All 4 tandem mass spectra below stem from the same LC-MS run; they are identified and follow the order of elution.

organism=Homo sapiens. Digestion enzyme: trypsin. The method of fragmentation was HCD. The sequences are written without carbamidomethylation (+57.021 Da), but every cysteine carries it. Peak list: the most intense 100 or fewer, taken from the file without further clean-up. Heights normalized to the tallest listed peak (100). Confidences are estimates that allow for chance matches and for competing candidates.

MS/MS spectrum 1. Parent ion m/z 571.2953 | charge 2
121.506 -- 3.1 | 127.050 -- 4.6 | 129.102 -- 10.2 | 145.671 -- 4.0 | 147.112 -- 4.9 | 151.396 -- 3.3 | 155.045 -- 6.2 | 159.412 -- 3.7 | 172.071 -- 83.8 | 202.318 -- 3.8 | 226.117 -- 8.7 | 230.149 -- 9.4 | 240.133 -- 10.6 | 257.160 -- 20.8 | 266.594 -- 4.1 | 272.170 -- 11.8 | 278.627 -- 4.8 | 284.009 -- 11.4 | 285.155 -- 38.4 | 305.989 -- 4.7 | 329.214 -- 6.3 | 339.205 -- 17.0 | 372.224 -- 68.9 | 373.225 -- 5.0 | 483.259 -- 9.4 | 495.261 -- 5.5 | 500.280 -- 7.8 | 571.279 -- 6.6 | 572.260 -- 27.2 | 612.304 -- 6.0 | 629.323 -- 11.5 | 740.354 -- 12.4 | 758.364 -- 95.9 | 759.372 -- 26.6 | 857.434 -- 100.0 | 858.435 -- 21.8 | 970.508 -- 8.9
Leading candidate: GNIVEEQPQK (confidence 99%)
Fragment annotation:
129.102	y1-H2O
147.112	y1
155.045	b2-NH3
172.071	b2
226.117	QP internal
257.160	a3
285.155	b3
372.224	y3
373.225	y3 isotope
483.259	y4-NH3
500.280	y4
629.323	y5
740.354	y6-H2O
758.364	y6
759.372	y6 isotope
857.434	y7
858.435	y7 isotope
970.508	y8

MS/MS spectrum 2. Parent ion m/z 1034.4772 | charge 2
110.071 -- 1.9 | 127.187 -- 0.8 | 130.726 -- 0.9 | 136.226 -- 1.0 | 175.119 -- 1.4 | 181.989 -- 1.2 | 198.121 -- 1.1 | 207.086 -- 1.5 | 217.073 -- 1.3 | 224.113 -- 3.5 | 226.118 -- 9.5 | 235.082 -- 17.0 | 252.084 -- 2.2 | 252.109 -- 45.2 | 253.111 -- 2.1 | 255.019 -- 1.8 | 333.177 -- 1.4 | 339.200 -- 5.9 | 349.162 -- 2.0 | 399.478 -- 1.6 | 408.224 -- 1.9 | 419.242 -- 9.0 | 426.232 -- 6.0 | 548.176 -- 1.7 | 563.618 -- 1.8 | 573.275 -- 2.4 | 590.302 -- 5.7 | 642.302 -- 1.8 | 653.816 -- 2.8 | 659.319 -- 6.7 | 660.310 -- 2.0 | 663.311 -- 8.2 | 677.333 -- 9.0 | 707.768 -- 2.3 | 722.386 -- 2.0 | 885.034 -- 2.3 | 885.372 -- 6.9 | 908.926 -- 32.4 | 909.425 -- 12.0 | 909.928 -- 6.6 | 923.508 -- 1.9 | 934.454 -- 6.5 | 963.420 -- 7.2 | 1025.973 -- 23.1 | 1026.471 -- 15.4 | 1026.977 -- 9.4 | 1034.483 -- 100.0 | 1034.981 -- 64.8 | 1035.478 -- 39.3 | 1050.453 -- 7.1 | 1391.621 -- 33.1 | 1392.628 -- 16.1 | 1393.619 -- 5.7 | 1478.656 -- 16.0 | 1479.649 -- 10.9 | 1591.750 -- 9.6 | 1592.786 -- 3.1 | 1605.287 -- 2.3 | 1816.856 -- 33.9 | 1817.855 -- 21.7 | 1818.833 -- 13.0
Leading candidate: NHPQLSPMISGQDEDMLR (confidence 99%)
Fragment annotation:
110.071	immonium H
175.119	y1
198.121	PQ-CO internal
224.113	a2
226.118	PQ internal
235.082	b2-NH3
252.109	b2
253.111	b2 isotope
339.200	PQL internal
349.162	b3
419.242	y3
426.232	PQLS internal
573.275	b5-NH3
590.302	b5
659.319	b6-H2O
660.310	b6-NH3
663.311	y5
677.333	b6
908.926	y16(2+)
909.425	y16(2+) isotope
909.928	y16(2+) 2nd isotope
963.420	y8
1025.973	precursor-NH3(2+)
1026.471	precursor-NH3(2+) isotope
1026.977	precursor-NH3(2+) 2nd isotope
1034.483	precursor(2+)
1034.981	precursor(2+) isotope
1035.478	precursor(2+) 2nd isotope
1050.453	y9
1391.621	y12
1392.628	y12 isotope
1478.656	y13
1479.649	y13 isotope
1591.750	y14
1816.856	y16
1817.855	y16 isotope

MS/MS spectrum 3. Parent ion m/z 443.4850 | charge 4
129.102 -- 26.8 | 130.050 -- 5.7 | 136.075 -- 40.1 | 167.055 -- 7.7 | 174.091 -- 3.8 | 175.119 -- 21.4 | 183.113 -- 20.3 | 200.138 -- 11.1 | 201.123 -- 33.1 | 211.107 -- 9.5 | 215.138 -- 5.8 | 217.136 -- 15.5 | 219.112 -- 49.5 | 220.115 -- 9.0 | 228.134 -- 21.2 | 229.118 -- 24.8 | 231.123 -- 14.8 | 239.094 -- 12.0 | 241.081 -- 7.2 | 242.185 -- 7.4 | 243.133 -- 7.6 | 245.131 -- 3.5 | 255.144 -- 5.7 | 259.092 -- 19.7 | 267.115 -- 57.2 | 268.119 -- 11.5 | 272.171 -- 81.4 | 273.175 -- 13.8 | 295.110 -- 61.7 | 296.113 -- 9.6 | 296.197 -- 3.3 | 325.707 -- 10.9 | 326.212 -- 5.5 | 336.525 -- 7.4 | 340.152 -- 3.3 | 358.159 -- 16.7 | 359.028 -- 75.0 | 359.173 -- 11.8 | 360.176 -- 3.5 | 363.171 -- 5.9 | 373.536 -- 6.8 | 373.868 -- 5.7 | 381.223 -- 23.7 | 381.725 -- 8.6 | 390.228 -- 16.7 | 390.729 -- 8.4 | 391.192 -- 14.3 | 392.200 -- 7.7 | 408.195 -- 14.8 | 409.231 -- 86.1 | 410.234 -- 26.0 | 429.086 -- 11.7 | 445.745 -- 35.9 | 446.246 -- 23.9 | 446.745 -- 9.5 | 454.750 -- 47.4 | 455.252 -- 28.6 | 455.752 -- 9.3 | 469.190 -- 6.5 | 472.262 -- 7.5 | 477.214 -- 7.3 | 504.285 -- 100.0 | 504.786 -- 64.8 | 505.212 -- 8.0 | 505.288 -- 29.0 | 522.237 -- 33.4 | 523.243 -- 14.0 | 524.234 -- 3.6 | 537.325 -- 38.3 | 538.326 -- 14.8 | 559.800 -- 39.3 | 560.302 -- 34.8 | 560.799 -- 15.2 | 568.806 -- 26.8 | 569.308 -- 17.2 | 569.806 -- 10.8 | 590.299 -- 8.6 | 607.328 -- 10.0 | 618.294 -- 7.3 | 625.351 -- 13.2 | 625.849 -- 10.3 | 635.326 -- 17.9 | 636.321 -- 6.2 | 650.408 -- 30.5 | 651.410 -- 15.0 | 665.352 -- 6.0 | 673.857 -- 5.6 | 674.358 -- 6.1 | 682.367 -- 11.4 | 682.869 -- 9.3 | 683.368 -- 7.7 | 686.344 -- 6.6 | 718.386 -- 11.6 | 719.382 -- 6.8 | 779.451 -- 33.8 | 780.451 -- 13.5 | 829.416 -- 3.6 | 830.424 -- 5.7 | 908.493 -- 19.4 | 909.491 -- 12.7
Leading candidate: YMINLEVEELKHPR (confidence 99%)
Fragment annotation:
136.075	immonium Y
175.119	y1
200.138	IN-CO internal
201.123	EV-CO internal
211.107	EV-H2O internal
215.138	LE-CO internal
217.136	MI-CO internal
228.134	IN internal
229.118	EV internal
241.081	EE-H2O internal
242.185	LK internal
243.133	LE internal
245.131	MI internal
255.144	y2-NH3
259.092	EE internal
267.115	a2
268.119	a2 isotope
272.171	y2
273.175	y2 isotope
295.110	b2
296.113	b2 isotope
325.707	y5(2+)
326.212	y5(2+) isotope
336.525	y8(3+)
340.152	EVE-H2O internal
358.159	EVE internal
359.173	MIN internal
360.176	MIN internal isotope
381.223	y6-H2O(2+)
381.725	y6-H2O(2+) isotope
390.228	y6(2+)
390.729	y6(2+) isotope
408.195	b3
409.231	y3
410.234	y3 isotope
445.745	y7-H2O(2+)
446.246	y7-H2O(2+) isotope
446.745	y7-H2O(2+) 2nd isotope
454.750	y7(2+)
455.252	y7(2+) isotope
455.752	y7(2+) 2nd isotope
504.285	y8(2+)
504.786	y8(2+) isotope
505.212	b4-NH3
505.288	y8(2+) 2nd isotope
522.237	b4
523.243	b4 isotope
537.325	y4
538.326	y4 isotope
559.800	y9-H2O(2+)
560.302	y9-H2O(2+) isotope
560.799	y9-H2O(2+) 2nd isotope
568.806	y9(2+)
569.308	y9(2+) isotope
569.806	y9(2+) 2nd isotope
607.328	a5
618.294	b5-NH3
625.351	y10(2+)
625.849	y10(2+) isotope
635.326	b5
650.408	y5
651.410	y5 isotope
673.857	y11-NH3(2+)
674.358	y11-NH3(2+) isotope
682.367	y11(2+)
682.869	y11(2+) isotope
683.368	y11(2+) 2nd isotope
779.451	y6
780.451	y6 isotope
908.493	y7
909.491	y7 isotope

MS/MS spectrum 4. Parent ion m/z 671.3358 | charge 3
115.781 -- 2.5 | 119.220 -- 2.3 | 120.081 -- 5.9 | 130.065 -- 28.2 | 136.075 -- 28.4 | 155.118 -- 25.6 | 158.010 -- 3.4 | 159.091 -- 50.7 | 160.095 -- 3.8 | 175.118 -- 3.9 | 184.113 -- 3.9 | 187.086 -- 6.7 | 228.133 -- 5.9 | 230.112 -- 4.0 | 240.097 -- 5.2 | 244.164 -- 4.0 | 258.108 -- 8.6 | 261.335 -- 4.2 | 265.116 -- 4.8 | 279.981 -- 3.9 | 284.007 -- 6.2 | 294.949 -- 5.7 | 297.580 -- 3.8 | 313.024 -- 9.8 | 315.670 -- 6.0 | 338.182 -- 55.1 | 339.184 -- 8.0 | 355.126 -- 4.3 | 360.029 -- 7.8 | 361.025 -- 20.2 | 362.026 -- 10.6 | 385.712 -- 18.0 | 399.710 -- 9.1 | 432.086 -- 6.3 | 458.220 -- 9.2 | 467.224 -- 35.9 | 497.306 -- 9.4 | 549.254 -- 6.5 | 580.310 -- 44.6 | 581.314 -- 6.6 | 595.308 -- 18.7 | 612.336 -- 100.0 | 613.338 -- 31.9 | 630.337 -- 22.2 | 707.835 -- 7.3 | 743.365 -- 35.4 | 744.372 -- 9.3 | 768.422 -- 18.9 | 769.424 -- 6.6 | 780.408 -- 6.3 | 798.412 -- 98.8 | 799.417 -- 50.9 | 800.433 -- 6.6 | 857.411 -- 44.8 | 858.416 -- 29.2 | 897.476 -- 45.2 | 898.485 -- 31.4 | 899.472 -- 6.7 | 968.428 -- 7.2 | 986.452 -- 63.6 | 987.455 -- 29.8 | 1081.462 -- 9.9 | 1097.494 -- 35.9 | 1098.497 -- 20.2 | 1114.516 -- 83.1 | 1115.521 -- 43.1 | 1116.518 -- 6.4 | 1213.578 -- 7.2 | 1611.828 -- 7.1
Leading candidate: (ac)-LLTQDWVQENYLEYR (confidence 90%)
Fragment annotation:
136.075	immonium Y
159.091	immonium W
160.095	immonium W isotope
175.118	y1
228.133	VQ internal
230.112	TQ internal
240.097	QE-H2O internal
258.108	QE internal
338.182	y2
339.184	y2 isotope
458.220	LTQD internal
467.224	y3
549.254	y8-NH3(2+)
580.310	y4
581.314	y4 isotope
595.308	b5-H2O
743.365	y5
744.372	y5 isotope
857.411	y6
858.416	y6 isotope
986.452	y7
987.455	y7 isotope
1097.494	y8-NH3
1098.497	y8-NH3 isotope
1114.516	y8
1115.521	y8 isotope
1116.518	y8 2nd isotope
1213.578	y9